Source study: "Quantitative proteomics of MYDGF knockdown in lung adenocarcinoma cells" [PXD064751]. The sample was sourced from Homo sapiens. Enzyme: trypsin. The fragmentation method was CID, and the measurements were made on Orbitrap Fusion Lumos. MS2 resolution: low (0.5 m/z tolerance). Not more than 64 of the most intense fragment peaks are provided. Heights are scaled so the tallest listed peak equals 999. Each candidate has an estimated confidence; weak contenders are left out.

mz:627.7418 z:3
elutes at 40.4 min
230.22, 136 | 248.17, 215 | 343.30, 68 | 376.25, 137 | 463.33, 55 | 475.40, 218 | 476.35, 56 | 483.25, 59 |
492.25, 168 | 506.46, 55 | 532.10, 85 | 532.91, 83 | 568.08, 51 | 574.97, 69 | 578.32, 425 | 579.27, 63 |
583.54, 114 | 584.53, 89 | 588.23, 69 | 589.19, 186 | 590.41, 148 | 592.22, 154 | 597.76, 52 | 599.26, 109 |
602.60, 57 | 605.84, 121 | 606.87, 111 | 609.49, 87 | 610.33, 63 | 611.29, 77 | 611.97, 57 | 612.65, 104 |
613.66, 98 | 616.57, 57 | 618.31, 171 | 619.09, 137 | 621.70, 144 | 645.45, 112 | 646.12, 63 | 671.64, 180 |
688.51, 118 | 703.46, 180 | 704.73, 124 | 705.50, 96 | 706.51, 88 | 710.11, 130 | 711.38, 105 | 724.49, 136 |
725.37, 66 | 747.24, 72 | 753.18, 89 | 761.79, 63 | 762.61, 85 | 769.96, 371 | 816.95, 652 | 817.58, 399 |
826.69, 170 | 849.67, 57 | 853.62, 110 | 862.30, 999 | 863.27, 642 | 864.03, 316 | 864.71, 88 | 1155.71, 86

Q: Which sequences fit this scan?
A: (tmt)-IYISLLK(tmt)ESK(tmt)
Estimated probability: 0.99
Competing matches: none

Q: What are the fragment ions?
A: b(1)+ (343.30), y(1)+ (376.25), y(2)+ (463.33), y(4)++ (475.40), b(2)+ (506.46), y(5)++ (532.10), y(6)++ (588.23), y(3)+ (592.22), parent-H2O+++ (621.70), b(7)++ (645.45), y(8)++ (688.51), b(8)++ (710.11), y(9)++ (769.96)